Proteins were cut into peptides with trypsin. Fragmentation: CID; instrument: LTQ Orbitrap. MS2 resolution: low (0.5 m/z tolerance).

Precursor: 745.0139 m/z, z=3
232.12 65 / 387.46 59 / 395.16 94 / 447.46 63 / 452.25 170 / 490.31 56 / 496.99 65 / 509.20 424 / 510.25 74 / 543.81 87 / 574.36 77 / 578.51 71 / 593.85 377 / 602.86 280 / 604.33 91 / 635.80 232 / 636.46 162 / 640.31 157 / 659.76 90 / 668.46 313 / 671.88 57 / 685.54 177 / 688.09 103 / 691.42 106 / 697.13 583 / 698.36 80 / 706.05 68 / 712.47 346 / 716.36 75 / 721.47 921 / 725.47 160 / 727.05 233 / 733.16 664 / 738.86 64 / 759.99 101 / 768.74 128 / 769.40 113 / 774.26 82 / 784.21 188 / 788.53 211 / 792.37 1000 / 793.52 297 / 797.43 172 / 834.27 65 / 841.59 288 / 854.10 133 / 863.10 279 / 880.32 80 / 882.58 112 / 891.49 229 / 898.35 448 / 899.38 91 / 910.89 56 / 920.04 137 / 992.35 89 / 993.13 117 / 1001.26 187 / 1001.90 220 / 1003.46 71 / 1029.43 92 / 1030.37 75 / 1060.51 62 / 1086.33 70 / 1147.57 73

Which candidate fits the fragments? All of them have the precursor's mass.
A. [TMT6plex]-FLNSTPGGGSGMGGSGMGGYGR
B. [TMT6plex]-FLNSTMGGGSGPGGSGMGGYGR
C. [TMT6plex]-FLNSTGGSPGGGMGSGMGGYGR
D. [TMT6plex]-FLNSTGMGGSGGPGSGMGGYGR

It's A: [TMT6plex]-FLNSTPGGGSGMGGSGMGGYGR. b and y ions with a match: 20 for A, 14 for B, 18 for C and 13 for D.

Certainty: 99%
Annotation: 232.12 is y2 +GR, 395.16 is y3 +Y, 452.25 is y4 +G, 509.20 is y5 +G, 640.31 is y6 +M, 784.21 is y8 +SG, 898.35 is y10 +GG, 1029.43 is y11 +M, 1086.33 is y12 +G, 543.81 is y12++, 721.47 is y17++, 490.31 is b2 +[TMT6plex]-FL, 604.33 is b3 +N, 691.42 is b4 +S, 792.37 is b5 +T, 1003.46 is b8 +PGG, 1060.51 is b9 +G, 1147.57 is b10 +S, 602.86 is b11++ +G, 668.46 is b12++ +M, 725.47 is b14++ +GG, 768.74 is b15++ +S, 797.43 is b16++ +G, 863.10 is b17++ +M, 891.49 is b18++ +G, 1001.90 is b20++ +GY, 880.32 is y10-H2O, 712.47 is y17-H2O++, 593.85 is b11-H2O++, 688.09 is b13-H2O++, 716.36 is b14-H2O++, 759.99 is b15-H2O++, 788.53 is b16-H2O++, 854.10 is b17-H2O++, 882.58 is b18-H2O++, 910.89 is b19-H2O++, 697.13 is y7 or b13++, 920.04 is b19++ or y21-H2O++, 510.25 is y5 isotope, 793.52 is b5 isotope, 899.38 is y10 isotope, 1030.37 is y11 isotope